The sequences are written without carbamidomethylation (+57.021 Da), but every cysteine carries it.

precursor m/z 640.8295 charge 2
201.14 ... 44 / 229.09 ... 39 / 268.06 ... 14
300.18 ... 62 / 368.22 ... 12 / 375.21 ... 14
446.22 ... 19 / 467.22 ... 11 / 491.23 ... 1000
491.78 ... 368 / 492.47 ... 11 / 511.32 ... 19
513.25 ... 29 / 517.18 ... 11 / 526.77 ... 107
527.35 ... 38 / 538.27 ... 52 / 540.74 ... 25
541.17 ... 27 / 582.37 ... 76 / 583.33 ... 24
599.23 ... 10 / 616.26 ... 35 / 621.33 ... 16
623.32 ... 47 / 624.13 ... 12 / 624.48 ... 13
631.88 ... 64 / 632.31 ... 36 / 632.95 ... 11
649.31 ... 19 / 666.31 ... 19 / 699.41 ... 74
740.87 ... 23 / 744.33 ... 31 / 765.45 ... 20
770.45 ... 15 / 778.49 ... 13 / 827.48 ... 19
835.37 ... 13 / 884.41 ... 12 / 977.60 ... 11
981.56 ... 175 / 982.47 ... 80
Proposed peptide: DLAPGGAGPVAAER
Match confidence: secure, 99%
PTMs: none
Intensity explained: 65%
Backbone bonds with an ion: 5 of 13
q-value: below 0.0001
Species: Prymnesium parvum
Observed mass: 1279.644 Da
Order taken from the database: D1-L2, P4-A7, G8-V10, A12-R14
What each peak is: 491.23 y11++; 981.56 y11; 526.77 y12++; 982.47 y11 isotope; 582.37 b7; 699.41 y7; 631.88 prec-H2O++; 300.18 b3; 201.14 a2; 229.09 b2; 527.35 y5-H2O; 446.22 y4; 375.21 y3

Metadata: organism=Prymnesium parvum. enzyme=trypsin. Mass spectrometer Orbitrap Fusion, fragmentation CID. Fragment tolerance: 0.5 m/z.